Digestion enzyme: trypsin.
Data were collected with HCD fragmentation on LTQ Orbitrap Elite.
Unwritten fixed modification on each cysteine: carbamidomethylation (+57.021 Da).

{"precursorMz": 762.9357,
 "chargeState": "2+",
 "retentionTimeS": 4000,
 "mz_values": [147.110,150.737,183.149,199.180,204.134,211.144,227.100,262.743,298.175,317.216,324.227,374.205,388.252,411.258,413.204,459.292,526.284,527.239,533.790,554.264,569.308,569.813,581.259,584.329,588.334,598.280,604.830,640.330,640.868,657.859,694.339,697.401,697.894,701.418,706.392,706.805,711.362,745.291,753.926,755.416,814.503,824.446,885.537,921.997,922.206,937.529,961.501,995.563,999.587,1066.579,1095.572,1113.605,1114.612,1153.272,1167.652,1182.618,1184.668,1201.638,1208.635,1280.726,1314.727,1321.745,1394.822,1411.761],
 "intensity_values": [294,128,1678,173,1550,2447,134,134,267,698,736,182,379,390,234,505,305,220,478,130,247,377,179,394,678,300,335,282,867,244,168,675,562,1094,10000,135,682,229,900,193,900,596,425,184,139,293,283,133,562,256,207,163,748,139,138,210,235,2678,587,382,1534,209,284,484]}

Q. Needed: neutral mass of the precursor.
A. 1523.857 Da, obtained as 2 × (m/z − 1.00728).

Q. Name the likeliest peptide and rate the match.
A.
- IPLSDNAIIEAALGK: 99%

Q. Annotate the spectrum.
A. 147.110 y1, 183.149 a2, 204.134 y2, 211.144 b2, 298.175 internal-PLS, 317.216 y3, 324.227 b3, 388.252 y4, 411.258 b4, 413.204 internal-PLSD, 459.292 y5, 526.284 b5, 588.334 y6, 598.280 internal-PLSDNA, 640.330 b6, 657.859 y13++, 694.339 b7-NH3, 701.418 y7, 706.392 y14++, 711.362 b7, 753.926 p-H2O++, 814.503 y8, 824.446 b8, 885.537 y9, 937.529 b9, 999.587 y10, 1066.579 b10, 1114.612 y11, 1201.638 y12, 1208.635 b12, 1314.727 y13, 1321.745 b13, 1411.761 y14